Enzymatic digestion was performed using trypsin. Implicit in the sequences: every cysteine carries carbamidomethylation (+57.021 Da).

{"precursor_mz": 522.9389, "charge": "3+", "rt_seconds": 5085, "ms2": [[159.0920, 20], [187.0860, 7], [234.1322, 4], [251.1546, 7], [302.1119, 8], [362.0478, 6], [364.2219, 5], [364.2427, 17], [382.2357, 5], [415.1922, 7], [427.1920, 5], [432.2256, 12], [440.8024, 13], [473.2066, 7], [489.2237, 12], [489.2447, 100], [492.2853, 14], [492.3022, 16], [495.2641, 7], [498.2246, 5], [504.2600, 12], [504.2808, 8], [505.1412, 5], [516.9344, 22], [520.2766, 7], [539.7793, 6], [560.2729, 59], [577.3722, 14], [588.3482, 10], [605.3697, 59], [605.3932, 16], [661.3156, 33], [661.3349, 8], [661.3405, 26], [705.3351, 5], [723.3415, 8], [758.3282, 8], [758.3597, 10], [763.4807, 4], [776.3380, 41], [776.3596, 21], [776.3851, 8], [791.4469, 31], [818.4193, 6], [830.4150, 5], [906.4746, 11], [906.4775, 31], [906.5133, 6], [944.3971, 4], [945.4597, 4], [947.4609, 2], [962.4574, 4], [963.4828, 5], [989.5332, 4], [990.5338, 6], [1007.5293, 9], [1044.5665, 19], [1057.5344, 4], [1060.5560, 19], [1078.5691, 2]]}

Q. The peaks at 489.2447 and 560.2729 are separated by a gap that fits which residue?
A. Delta = 71.0282; match: alanine (A) (residue mass 71.0371).

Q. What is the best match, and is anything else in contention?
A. LHLQLWDTAGQER (confident)

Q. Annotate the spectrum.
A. 159.0920 imm. W, 251.1546 b(2), 302.1119 internal-WD, 415.1922 y(3)-NH3, 432.2256 y(3), 473.2066 y(8)-NH3²⁺, 489.2447 y(4), 492.2853 b(4), 495.2641 b(8)-H2O²⁺, 504.2600 b(8)²⁺, 516.9344 precursor-H2O³⁺, 539.7793 b(9)²⁺, 560.2729 y(5), 588.3482 b(5)-NH3, 605.3697 b(5), 661.3349 y(6), 758.3282 y(7)-H2O, 776.3596 y(7), 791.4469 b(6), 906.4775 b(7), 989.5332 b(8)-H2O, 1007.5293 b(8), 1060.5560 b(9)-H2O, 1078.5691 b(9)

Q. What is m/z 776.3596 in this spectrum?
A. The peak at m/z 776.3596 is the ion y(7), which here means the last 7 residues (DTAGQER), charge 1+.